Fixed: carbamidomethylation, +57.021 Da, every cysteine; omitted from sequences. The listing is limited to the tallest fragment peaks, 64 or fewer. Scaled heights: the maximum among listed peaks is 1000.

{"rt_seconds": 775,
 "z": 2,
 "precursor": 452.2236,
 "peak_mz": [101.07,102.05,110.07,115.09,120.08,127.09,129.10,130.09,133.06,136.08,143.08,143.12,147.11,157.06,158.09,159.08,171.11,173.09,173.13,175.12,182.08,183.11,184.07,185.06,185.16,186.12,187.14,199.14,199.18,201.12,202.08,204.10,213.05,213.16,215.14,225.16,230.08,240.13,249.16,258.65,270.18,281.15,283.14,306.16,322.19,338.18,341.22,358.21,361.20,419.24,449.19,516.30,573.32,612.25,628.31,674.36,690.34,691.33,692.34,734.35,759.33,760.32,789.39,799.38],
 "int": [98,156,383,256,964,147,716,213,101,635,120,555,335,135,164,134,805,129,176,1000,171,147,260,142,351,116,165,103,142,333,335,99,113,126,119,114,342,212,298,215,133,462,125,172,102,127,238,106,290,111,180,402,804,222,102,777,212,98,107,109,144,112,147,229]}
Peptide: NDTGPLMR
ID confidence: 99%
Mods: none
Calculated monoisotopic mass: 902.4280 Da
Error: +5.1 ppm
Share of listed intensity explained: 28%
Observed mass: 902.433 Da
Ions assigned: 175.12 [y1], 306.16 [y2], 419.24 [y3], 516.30 [y4], 258.65 [y4++], 573.32 [y5], 674.36 [y6], 789.39 [y7], 230.08 [b2], 158.09 [y1-NH3], 213.05 [b2-NH3], 202.08 [a2]

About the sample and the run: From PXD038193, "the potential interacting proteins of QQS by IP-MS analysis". The sample was taken from Arabidopsis thaliana. The sample: material: anthers; time: flower stage 12-15; genotype: QQS overexpression (35S:QQS-GFP); extract: anti-GFP immunoprecipitation. Proteins were digested with trypsin. Mass spectrometer: LTQ. Fragmentation method: HCD.